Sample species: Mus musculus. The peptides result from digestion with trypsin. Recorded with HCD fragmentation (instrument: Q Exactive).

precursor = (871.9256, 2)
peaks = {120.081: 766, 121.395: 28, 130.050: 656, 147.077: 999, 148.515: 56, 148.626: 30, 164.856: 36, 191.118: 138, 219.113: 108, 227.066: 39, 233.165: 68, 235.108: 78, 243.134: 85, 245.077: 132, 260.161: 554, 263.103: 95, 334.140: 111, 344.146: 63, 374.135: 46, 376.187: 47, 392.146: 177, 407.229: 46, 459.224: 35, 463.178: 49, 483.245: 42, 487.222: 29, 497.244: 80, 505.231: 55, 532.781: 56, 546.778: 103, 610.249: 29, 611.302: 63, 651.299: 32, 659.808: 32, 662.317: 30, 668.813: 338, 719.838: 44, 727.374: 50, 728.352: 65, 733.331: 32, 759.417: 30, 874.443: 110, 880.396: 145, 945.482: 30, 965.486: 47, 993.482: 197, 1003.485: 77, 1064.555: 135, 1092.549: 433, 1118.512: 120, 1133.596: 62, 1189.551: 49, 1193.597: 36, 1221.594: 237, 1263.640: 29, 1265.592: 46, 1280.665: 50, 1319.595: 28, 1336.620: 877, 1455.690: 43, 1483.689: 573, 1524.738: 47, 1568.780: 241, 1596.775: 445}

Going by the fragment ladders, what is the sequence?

The 2+ precursor at m/z 871.9256 corresponds to a neutral mass of 1741.837 Da.

y series, read from the C-terminus, starting from water plus a proton (19.018):
y1 147.077: +128.059 = Q
y2 260.161: +113.084 = L/I
y3 407.229: +147.068 = F
y5 651.299: +244.070 = a gap that could be D + E, or M(+15.99) + P
y? 1133.596: +482.297 = a stretch that the mass alone does not identify
y? 1280.665: +147.069 = F
y? 1524.738: +244.073 = a gap that could be D + E, or M(+15.99) + P
The gap from the last y ion to the whole peptide (MH+) is 218.11, which corresponds to a gap that could be A + F

b-ion series, N-terminus onward, starting at 1.007 (a proton):
b2 219.113: +218.106 = a gap that could be A + F
b3 334.140: +115.027 = D
b4 463.178: +129.038 = E
b5 610.249: +147.071 = F
b7 880.396: +270.147 = a gap that could be N + R
b8 993.482: +113.086 = L/I
b9 1092.549: +99.067 = V
b10 1221.594: +129.045 = E
b11 1336.620: +115.026 = D
b12 1483.689: +147.069 = F
b13 1596.775: +113.086 = L/I
From the final b ion to the whole peptide (MH+ minus water): 128.06 = Q

What the steps support is (218.106 Da)DEF(270.147 Da)LVEDFLQ; they leave the rest open. Read L as L or I.

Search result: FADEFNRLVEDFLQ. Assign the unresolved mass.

218.106 = FA (calculated 218.106)
270.147 = NR (calculated 270.144)
Its calculated mass is 1741.831 Da, and the precursor gives 1741.837.

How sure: very strong, 99%
Ions assigned: imm. F at 120.081, y1-NH3 at 130.050, y1 at 147.077, a2 at 191.118, b2 at 219.113, int. DE-H2O at 227.066, int. DF-CO at 235.108, y2-NH3 at 243.134, int. DE at 245.077, y2 at 260.161, int. DF at 263.103, b3 at 334.140, int. VED at 344.146, int. DEF-H2O at 374.135, int. DFL at 376.187, int. DEF at 392.146, y3 at 407.229, b4 at 463.178, b8 2+ at 497.244, y4-NH3 at 505.231, b9 2+ at 546.778, b5 at 610.249, b10 2+ at 611.302, y5 at 651.299, b11-H2O 2+ at 659.808, b11 2+ at 668.813, b7 at 880.396, a8 at 965.486, b8 at 993.482, a9 at 1064.555, b9 at 1092.549, y9 at 1133.596, a10 at 1193.597, b10 at 1221.594, y10-NH3 at 1263.640, y10 at 1280.665, b11-NH3 at 1319.595, b11 at 1336.620, a12 at 1455.690, b12 at 1483.689, y12 at 1524.738, a13 at 1568.780, b13 at 1596.775